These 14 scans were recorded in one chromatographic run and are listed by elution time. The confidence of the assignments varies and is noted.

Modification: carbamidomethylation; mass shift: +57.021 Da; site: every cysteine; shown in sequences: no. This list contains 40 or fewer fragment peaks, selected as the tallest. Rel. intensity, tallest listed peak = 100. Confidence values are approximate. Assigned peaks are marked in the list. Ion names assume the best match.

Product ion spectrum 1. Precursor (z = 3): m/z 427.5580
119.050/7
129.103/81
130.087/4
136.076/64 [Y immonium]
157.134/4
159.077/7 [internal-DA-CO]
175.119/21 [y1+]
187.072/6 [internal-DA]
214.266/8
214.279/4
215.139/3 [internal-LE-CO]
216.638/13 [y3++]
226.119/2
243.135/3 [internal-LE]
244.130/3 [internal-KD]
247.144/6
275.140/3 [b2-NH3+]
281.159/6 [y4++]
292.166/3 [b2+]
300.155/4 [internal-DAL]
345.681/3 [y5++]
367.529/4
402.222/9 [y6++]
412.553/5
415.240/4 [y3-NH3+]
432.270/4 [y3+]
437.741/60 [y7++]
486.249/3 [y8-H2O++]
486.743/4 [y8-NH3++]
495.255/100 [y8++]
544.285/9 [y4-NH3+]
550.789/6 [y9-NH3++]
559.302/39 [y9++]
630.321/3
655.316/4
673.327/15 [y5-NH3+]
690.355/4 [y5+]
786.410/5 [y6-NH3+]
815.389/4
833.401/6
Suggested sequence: YKDALEETRR, near certain, 99%
PTMs: none; Monoisotopic mass: 1279.6521 Da; Matched intensity: 74%; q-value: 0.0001

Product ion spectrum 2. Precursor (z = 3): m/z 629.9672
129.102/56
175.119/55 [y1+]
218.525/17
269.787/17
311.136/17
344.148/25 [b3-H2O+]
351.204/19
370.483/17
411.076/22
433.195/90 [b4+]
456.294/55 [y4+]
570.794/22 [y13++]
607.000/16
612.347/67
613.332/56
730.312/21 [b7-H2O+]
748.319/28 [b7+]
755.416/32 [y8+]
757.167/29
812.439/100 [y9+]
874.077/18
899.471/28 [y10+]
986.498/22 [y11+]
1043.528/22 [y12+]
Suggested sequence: SHHAPMSPGSSGGGGQPLAR, very likely, 90%
PTMs: none; Monoisotopic mass: 1886.8806 Da; Matched intensity: 59%; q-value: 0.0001

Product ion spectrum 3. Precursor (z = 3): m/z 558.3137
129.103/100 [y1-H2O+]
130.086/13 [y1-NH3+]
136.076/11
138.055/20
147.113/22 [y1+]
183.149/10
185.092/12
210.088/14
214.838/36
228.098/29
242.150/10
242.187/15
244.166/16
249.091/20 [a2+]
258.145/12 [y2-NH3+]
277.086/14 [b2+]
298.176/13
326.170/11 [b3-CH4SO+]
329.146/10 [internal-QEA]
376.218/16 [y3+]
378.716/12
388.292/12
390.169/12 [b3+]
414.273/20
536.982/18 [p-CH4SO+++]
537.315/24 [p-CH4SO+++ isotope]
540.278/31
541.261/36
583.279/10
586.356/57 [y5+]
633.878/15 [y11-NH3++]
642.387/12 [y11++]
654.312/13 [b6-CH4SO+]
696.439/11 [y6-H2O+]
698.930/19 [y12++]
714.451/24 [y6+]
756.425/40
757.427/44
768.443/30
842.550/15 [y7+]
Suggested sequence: M[Oxidation]EIQEAIKKPLTQK, toss-up, 50%; or M[Oxidation]EIQEAIKKPITQK, toss-up, 50%
The I/L forms fit the peaks equally well.

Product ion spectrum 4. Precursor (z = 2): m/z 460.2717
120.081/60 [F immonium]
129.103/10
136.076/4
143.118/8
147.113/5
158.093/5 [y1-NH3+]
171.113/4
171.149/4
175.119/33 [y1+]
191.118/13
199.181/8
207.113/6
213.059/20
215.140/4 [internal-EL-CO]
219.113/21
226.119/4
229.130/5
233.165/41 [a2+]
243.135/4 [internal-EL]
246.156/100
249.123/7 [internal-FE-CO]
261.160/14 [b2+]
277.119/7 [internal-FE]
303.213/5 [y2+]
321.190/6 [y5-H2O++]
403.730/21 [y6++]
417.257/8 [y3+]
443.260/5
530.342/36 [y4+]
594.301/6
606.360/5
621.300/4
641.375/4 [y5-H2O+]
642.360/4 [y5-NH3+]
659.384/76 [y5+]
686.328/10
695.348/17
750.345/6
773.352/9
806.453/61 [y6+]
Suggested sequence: IFELNKR, very likely, 90%; or IFRIENK, long shot, 5%
More than one peptide fits the precursor and some of the fragments.
PTMs: none; Monoisotopic mass: 918.5287 Da; Matched intensity: 59%

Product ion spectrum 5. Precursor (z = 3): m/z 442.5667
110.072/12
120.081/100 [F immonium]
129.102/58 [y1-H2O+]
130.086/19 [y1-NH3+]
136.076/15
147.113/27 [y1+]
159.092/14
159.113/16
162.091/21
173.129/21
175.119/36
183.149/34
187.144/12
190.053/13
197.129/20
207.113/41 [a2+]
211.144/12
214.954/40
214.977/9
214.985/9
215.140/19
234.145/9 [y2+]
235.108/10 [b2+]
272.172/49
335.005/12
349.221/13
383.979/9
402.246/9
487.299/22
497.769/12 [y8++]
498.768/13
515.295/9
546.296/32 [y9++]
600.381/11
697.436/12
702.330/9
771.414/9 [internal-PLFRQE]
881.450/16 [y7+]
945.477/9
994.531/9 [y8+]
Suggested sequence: FSPLFRQESSK, near certain, 99%
PTMs: none; Monoisotopic mass: 1324.6776 Da; Matched intensity: 42%; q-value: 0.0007

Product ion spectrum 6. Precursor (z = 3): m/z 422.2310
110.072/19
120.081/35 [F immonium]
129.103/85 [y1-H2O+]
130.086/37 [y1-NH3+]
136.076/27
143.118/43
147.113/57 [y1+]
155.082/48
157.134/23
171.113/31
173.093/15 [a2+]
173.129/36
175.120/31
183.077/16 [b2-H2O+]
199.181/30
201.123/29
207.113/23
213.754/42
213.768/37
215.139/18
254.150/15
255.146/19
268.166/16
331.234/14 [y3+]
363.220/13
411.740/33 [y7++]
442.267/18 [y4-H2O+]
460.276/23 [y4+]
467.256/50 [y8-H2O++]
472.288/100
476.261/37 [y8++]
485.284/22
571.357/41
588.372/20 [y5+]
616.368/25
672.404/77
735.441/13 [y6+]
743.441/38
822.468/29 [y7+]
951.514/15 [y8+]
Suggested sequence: EAIESFKEALK, near certain, 99%
PTMs: none; Monoisotopic mass: 1263.6711 Da; Matched intensity: 38%; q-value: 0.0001
Another precursor seems to contribute: VATVSLPR, charge 2, m/z 421.76; its peaks: b2+ 171.113, y1+ 175.120, y4+ 472.288, y5+ 571.357, y6+ 672.404, y7+ 743.441

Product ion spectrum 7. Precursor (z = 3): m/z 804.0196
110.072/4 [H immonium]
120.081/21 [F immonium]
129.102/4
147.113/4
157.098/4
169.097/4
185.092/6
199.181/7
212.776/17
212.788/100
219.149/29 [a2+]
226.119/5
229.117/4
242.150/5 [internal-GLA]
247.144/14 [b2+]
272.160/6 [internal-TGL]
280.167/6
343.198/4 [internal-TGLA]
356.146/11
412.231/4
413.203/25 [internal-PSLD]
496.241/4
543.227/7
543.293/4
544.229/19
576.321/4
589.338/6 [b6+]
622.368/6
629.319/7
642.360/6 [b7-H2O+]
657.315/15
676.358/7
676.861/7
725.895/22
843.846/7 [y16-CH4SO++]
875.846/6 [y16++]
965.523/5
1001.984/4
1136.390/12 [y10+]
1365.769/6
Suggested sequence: VFTGLAAPSLDTTGCCNHVDGM[Oxidation]A, toss-up, 60%

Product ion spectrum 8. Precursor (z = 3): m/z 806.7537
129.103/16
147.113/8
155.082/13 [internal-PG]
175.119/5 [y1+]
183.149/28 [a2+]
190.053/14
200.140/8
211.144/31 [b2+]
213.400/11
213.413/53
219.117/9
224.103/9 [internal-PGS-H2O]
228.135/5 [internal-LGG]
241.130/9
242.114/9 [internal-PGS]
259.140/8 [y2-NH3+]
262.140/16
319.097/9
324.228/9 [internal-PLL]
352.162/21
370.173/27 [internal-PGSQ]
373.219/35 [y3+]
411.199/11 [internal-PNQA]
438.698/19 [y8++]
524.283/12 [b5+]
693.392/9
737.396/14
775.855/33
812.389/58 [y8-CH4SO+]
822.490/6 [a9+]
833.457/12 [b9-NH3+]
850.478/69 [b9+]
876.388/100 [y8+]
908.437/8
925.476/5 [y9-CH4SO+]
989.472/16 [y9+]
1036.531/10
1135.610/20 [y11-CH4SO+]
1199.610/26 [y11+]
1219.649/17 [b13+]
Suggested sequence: IPNQALGGVPGSQPLLPSGM[Oxidation]DPTR, very likely, 90%
PTMs: oxidation on M20; Monoisotopic mass: 2417.2373 Da; Matched intensity: 69%; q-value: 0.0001

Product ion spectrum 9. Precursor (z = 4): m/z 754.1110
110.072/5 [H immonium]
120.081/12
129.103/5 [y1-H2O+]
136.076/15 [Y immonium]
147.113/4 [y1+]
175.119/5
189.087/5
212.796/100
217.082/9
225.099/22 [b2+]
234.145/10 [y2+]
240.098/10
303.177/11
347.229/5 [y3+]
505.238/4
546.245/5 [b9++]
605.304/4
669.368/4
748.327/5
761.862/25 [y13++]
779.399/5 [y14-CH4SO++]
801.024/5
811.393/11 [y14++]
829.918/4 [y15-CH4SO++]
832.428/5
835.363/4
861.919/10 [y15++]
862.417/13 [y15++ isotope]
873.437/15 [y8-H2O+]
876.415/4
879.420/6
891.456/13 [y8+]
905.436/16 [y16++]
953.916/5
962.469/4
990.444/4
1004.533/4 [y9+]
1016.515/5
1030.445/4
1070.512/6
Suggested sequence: SHYKDMLSELSTVM[Oxidation]NEQITGRDDLSK, very likely, 90%
PTMs: oxidation on M14; Monoisotopic mass: 3012.4169 Da; Matched intensity: 46%; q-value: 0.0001

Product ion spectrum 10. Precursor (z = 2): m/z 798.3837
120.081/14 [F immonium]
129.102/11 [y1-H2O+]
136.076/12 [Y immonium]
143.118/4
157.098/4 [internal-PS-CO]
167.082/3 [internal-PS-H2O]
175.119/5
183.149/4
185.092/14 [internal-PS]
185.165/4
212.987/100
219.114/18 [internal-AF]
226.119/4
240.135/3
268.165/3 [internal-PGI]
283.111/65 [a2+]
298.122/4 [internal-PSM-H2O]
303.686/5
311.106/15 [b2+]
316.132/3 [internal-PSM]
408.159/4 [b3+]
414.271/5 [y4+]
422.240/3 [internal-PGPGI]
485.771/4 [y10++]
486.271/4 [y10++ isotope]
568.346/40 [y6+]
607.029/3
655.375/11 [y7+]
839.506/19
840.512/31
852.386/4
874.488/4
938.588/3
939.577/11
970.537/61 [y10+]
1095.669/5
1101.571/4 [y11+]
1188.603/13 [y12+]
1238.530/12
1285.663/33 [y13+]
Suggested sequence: M[Oxidation]YPSMPAFSPGPGIK, near certain, 99%
PTMs: oxidation on M1; Monoisotopic mass: 1594.7524 Da; Matched intensity: 61%; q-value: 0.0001

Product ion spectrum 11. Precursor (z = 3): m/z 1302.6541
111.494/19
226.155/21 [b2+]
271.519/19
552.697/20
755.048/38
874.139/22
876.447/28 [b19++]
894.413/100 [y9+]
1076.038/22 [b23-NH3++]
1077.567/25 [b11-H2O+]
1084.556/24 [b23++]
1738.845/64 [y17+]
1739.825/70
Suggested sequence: KPHTSLTTAASPVSTSAGGIMTAPAIDIFSTPSSSNSTSK, toss-up, 60%

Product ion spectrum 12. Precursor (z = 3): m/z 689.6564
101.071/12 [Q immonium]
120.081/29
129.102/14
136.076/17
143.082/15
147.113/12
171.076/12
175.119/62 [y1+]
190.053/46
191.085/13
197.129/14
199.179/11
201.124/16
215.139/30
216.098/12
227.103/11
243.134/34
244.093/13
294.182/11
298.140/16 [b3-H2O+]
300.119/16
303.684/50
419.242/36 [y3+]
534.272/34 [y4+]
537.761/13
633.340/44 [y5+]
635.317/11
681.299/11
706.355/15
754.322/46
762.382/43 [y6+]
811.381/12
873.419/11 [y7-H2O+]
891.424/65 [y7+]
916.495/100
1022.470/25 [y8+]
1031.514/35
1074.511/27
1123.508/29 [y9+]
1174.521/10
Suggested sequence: VSELNQLCTMEEVDMIR, near certain, 99%
PTMs: only the fixed ones; Monoisotopic mass: 2065.9482 Da; Matched intensity: 36%; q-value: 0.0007

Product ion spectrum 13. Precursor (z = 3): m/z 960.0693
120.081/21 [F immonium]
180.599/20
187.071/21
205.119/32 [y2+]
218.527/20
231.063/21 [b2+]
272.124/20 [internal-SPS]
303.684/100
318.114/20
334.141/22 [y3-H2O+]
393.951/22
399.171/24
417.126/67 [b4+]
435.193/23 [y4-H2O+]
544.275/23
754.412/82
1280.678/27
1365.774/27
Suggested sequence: DDGELGGNFLHSFQNDNYSPSMTM[Oxidation]SV, long shot, 35%; or DDGELGGNFLHSFQNDNYSPSM[Oxidation]TMSV, long shot, 25%
Localization is not certain.

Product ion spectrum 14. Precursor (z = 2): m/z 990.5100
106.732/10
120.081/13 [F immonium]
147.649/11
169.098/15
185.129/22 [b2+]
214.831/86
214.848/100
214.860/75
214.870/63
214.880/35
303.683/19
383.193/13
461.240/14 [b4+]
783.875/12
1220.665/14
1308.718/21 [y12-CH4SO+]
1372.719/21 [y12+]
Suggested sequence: IAEFFPDAVLIM[Oxidation]LDNQK, toss-up, 60%

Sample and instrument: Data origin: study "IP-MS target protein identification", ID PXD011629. Conditions of this sample: material: SDS-PAGE gel band of immunoprecipitate; treatment: immunoprecipitation with monoclonal antibody; extract: antibody pull-down, in-gel digest. For digestion, trypsin was used. Which fragmentation method? HCD.